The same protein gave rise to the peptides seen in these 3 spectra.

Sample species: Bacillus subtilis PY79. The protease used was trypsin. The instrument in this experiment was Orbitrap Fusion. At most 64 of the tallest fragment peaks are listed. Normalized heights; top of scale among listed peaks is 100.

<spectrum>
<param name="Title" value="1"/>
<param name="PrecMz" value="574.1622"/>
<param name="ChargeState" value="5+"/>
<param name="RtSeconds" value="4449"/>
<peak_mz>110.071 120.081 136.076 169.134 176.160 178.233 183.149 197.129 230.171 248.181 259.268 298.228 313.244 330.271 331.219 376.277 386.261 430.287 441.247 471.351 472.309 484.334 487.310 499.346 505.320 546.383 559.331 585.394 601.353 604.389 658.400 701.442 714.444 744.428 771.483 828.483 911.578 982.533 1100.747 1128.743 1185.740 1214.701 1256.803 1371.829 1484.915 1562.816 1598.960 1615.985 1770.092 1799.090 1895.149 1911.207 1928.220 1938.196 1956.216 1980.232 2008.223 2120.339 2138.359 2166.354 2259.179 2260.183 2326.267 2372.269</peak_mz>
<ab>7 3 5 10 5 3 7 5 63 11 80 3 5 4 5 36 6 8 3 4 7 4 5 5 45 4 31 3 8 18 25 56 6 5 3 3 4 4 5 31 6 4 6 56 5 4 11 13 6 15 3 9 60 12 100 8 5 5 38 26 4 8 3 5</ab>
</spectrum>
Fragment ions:
m/z 376.277: y1
m/z 505.320: y2
m/z 604.389: y3
m/z 701.442: y4
m/z 911.578: y6
m/z 331.219: b1
m/z 430.287: b2
m/z 559.331: b3
m/z 658.400: b4
m/z 771.483: b5
m/z 1128.743: b6
m/z 1256.803: b7
m/z 1371.829: b8
m/z 1484.915: b9
m/z 1598.960: b10
m/z 1956.216: b11
m/z 2166.354: b13
m/z 487.310: y2-18
m/z 1938.196: b11-18
m/z 1100.747: a6
m/z 1928.220: a11
m/z 2138.359: a13
m/z 169.134: int PV-28
m/z 197.129: int PV
m/z 471.351: int LK[TMT6plex]
m/z 472.309: int NK[TMT6plex]
m/z 585.394: int LNK[TMT6plex]
m/z 601.353: int K[TMT6plex]QD
m/z 230.171: cleaved tag
Suggested sequence: [TMT6plex]-TVEVLK[TMT6plex]QDLNK[TMT6plex]PLPVEK[TMT6plex], 99%

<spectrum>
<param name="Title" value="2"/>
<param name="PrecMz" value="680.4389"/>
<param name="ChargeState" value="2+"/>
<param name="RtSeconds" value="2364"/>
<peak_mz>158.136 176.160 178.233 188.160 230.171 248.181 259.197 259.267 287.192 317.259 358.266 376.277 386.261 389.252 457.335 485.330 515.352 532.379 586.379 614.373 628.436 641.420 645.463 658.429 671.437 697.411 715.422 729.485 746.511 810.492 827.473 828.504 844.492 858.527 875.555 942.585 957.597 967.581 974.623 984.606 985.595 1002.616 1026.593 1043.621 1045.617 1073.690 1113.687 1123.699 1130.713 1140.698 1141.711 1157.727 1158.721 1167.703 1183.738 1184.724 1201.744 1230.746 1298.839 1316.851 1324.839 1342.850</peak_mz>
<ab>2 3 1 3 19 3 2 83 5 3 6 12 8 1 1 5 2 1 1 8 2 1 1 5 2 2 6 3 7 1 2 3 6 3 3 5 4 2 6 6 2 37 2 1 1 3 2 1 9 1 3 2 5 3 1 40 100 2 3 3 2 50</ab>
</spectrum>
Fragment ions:
m/z 376.277: y1
m/z 532.379: y2
m/z 645.463: y3
m/z 746.511: y4
m/z 875.555: y5
m/z 974.623: y6
m/z 1073.690: y7
m/z 287.192: b1
m/z 386.261: b2
m/z 485.330: b3
m/z 614.373: b4
m/z 715.422: b5
m/z 828.504: b6
m/z 984.606: b7
m/z 515.352: y2-17
m/z 628.436: y3-17
m/z 729.485: y4-17
m/z 858.527: y5-17
m/z 957.597: y6-17
m/z 697.411: b5-18
m/z 810.492: b6-18
m/z 967.581: b7-17
m/z 259.197: a1
m/z 358.266: a2
m/z 457.335: a3
m/z 586.379: a4
m/z 671.437: p-18(2+)
m/z 230.171: cleaved tag
Suggested sequence: [TMT6plex]-GVVETLRK[TMT6plex], 99%

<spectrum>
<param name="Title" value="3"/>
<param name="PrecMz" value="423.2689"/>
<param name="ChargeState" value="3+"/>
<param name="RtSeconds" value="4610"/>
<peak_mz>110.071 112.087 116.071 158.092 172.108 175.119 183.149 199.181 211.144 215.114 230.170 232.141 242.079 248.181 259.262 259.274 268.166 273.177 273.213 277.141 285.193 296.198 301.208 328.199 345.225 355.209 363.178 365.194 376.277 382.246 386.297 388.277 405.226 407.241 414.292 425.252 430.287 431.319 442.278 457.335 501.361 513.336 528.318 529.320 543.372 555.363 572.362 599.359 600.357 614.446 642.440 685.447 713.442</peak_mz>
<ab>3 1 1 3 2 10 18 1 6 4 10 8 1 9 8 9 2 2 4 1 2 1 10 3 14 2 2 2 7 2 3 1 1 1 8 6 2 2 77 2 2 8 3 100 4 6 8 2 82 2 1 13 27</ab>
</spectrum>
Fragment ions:
m/z 175.119: y1
m/z 232.141: y2
m/z 345.225: y3
m/z 442.278: y4
m/z 555.363: y5
m/z 301.208: b1
m/z 414.292: b2
m/z 529.320: b3
m/z 600.357: b4
m/z 713.442: b5
m/z 158.092: y1-17
m/z 215.114: y2-17
m/z 328.199: y3-17
m/z 425.252: y4-17
m/z 273.213: a1
m/z 386.297: a2
m/z 572.362: a4
m/z 685.447: a5
m/z 183.149: int IP-28
m/z 211.144: int IP
m/z 268.166: int PIG
m/z 112.087: imm R-17
m/z 230.170: cleaved tag
Suggested sequence: [TMT6plex]-AIDALIPIGR, 99%

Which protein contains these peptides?
ATP synthase subunit alpha (atpA, P37808).

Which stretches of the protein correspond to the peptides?
AIDALIPIGR (152-161), GVVETLRK (207-214), TVEVLKQDLNKPLPVEK (416-432).

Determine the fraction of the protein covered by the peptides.
35 of its 502 residues (7%).